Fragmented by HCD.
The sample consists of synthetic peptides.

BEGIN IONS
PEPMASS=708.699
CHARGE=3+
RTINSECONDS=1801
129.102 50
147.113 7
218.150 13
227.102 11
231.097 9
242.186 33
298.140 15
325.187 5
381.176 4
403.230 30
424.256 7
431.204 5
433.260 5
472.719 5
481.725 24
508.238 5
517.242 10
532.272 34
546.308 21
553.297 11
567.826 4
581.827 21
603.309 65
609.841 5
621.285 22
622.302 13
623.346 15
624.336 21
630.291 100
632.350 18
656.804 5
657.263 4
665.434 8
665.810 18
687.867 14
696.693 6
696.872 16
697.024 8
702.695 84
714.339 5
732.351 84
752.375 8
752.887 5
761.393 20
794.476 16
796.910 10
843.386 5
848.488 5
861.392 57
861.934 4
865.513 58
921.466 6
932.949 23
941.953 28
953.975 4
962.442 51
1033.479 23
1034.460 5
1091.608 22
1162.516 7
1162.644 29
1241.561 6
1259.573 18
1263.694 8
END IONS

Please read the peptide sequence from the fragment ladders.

Taking the precursor at m/z 708.699 with its charge of 3+, we get a neutral mass of 2123.075 Da.

Reading from the C-terminal end, the y series starts at water plus a proton (19.018):
y1 147.113: +128.095 = K
y2 218.150: +71.037 = A
y4 403.230: +185.080 = a gap, perhaps A + N, or G + Q
y5 532.272: +129.042 = E
y6 603.309: +71.037 = A
y7 732.351: +129.042 = E
y8 861.392: +129.041 = E
y9 962.442: +101.050 = T
y10 1033.479: +71.037 = A
y11 1162.516: +129.037 = E
y12 1259.573: +97.057 = P
The last y ion falls 864.51 short of MH+, which corresponds to a gap of unknown composition

The b ions, taken from the N-terminus, build up from a proton (1.007):
b2 242.186: +241.179 = a gap, perhaps K + L/I
b(n) 665.434: +423.248 = a gap of unknown composition
b(n) 794.476: +129.042 = E
b(n) 865.513: +71.037 = A
b(n) 1091.608: +226.095 = a gap, perhaps E + P
b(n) 1162.644: +71.036 = A
b(n) 1263.694: +101.050 = T

What the steps support is <241.179><423.248>EAPEATEEAE<185.080>AK; they leave the rest open.

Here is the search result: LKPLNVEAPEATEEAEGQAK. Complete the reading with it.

- LK: calculated 241.179, observed 241.179
- PLNV: calculated 423.248, observed 423.248
- GQ: calculated 185.080, observed 185.080
Whole peptide: calculated 2123.075 Da, measured 2123.075.

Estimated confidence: 0.99
Assignments: y1-H2O+ (129.102), y1+ (147.113), y2+ (218.150), int(PE) (227.102), int(TE) (231.097), b2+ (242.186), int(EAP) (298.140), int(PLN) (325.187), y4+ (403.230), b8-H2O++ (424.256), y8++ (431.204), b8++ (433.260), y9-H2O++ (472.719), y9++ (481.725), y10-H2O++ (508.238), y10++ (517.242), y5+ (532.272), b10++ (546.308), int(PLNVE) (553.297), b11++ (581.827), y6+ (603.309), y12-H2O++ (621.285), b12-H2O++ (623.346), int(PLNVEA) (624.336), y12++ (630.291), b12++ (632.350), y13-H2O++ (656.804), b6+ (665.434), y13++ (665.810), b13-H2O++ (687.867), b13++ (696.872), parent-H2O+++ (702.695), y7-H2O+ (714.339), y7+ (732.351), b14++ (761.393), b7+ (794.476), b15++ (796.910), y8-H2O+ (843.386), b8-NH3+ (848.488), y8+ (861.392), b8+ (865.513), y18-H2O++ (932.949), y18++ (941.953), b18++ (953.975), y9+ (962.442), y10+ (1033.479), b10+ (1091.608), y11+ (1162.516), b11+ (1162.644), y12-H2O+ (1241.561), y12+ (1259.573), b12+ (1263.694)